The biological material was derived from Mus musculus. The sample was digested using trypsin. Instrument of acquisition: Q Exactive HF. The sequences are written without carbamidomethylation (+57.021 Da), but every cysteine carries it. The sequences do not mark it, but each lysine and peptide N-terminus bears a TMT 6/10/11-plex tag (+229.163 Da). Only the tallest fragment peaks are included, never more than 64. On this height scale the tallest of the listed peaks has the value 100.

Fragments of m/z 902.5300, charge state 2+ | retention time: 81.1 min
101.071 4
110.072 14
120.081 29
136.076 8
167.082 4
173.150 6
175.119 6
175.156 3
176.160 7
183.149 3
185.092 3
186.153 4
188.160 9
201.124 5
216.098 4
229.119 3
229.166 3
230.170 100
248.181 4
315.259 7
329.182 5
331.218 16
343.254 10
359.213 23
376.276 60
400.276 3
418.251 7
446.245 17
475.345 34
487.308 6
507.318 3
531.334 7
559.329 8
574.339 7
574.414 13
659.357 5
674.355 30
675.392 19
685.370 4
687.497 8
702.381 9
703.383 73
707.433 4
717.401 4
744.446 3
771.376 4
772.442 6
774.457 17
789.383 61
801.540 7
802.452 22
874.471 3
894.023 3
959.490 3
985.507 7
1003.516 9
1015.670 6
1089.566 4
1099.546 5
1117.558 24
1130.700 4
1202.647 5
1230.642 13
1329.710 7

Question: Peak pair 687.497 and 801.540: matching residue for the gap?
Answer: A residue mass of 114.043, that of asparagine (N), matches the observed gap of 114.043.

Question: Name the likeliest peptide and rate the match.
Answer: ESLDDLTNLVVK
Confidence in the match: almost certain, 99%

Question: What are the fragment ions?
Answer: 376.276 y(1) | 475.345 y(2) | 574.414 y(3) | 687.497 y(4) | 801.540 y(5) | 1015.670 y(7) | 1130.700 y(8) | 359.213 b(1) | 446.245 b(2) | 559.329 b(3) | 674.355 b(4) | 789.383 b(5) | 1003.516 b(7) | 1117.558 b(8) | 1230.642 b(9) | 1329.710 b(10) | 771.376 b(5)-H2O | 985.507 b(7)-H2O | 1099.546 b(8)-H2O | 331.218 a(1) | 418.251 a(2) | 531.334 a(3) | 1089.566 a(8) | 1202.647 a(9) | 894.023 p-NH3++ | 201.124 internal-SL | 216.098 internal-TN | 229.119 internal-LD | 329.182 internal-LTN | 230.170 cleaved tag

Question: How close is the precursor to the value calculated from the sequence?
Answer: Theoretical m/z 902.5270; mass error +3.3 ppm.

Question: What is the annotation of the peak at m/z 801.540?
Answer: m/z 801.540, ion y(5), the last 5 residues (NLVVK), charge 1+.

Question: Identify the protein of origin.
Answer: Insulin-degrading enzyme (Ide, Q9JHR7), residues 262 to 273.

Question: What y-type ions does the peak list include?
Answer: y1, y2, y3, y4, y5, y7 and y8.